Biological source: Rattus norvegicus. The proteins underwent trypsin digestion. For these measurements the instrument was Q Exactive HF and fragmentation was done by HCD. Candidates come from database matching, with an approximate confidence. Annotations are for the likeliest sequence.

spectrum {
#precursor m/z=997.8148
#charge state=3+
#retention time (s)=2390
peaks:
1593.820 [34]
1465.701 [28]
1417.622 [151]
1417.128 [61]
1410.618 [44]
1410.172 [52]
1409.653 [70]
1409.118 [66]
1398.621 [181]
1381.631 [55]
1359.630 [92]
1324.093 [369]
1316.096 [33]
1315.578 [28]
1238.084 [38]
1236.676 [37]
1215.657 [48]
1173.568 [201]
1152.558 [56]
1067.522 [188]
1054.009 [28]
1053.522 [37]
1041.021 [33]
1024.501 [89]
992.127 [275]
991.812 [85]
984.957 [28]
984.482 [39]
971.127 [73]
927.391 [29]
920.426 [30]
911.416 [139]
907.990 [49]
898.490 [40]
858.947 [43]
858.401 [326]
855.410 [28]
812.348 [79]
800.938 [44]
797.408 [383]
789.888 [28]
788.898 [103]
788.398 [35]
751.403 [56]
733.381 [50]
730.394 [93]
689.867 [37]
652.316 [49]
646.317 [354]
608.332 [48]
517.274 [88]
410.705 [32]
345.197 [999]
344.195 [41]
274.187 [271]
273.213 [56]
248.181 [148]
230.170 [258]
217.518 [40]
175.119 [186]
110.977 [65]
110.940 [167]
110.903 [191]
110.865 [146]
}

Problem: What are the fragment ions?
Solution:
mz,ion
345.197,b1
797.408,y11^2+
646.317,y5
858.401,y7
274.187,y2
230.170,whole tag
1173.568,b16^2+
1067.522,b14^2+
175.119,y1
1398.621,b10
911.416,b6
788.898,y11-NH3^2+
1359.630,b19^2+
1024.501,b7
517.274,y4
991.812,p-H2O^3+
812.348,b5
1152.558,b8
733.381,y10^2+
652.316,b4
608.332,y8^2+
1215.657,y8
984.482,y14^2+
1238.084,b17^2+
689.867,y9^2+
788.398,y11-H2O^2+
1593.820,y11
1041.021,y15^2+

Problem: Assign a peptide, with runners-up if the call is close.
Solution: (+229.16)-N(+0.98)GSYC(+57.02)VLQMDQSYK(+229.16)PDENEVR
Est. probability: 99%
Could also be: none close

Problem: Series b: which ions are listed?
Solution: b1, b4, b5, b6, b7, b8, b10, b14, b16, b17 and b19.